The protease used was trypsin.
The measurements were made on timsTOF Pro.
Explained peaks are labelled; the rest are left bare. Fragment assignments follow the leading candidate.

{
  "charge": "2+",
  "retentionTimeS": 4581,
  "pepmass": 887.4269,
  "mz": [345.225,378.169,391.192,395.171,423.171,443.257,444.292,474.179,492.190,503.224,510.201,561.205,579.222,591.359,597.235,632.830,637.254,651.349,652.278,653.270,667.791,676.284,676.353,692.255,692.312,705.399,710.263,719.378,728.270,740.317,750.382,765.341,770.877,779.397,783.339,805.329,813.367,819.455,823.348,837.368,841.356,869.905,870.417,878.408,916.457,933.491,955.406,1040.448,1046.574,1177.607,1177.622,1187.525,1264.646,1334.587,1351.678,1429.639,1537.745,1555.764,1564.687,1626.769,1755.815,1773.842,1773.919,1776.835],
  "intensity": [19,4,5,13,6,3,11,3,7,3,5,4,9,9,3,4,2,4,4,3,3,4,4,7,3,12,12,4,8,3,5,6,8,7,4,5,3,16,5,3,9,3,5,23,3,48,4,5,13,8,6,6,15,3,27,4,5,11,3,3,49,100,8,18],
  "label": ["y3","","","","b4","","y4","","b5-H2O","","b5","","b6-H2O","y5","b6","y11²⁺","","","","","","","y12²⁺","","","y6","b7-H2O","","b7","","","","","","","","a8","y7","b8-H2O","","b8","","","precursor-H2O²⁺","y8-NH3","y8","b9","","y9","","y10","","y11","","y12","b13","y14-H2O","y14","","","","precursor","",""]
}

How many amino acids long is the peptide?
16 residues long.

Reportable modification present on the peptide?
Nope.

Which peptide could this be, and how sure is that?
SMGFSSMLNNNFVGLR - near certain, 99%

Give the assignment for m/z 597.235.
The peak at m/z 597.235 comes from b6, that is, the first 6 residues (SMGFSS), charge 1+.

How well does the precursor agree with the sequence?
Calc. m/z 887.4242, error +3.1 ppm.

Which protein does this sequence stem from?
Transporter (SAMN05444388_102590, A0A1M5JLB0), residues 52 to 67; the same sequence is also encoded elsewhere (other genes: 1).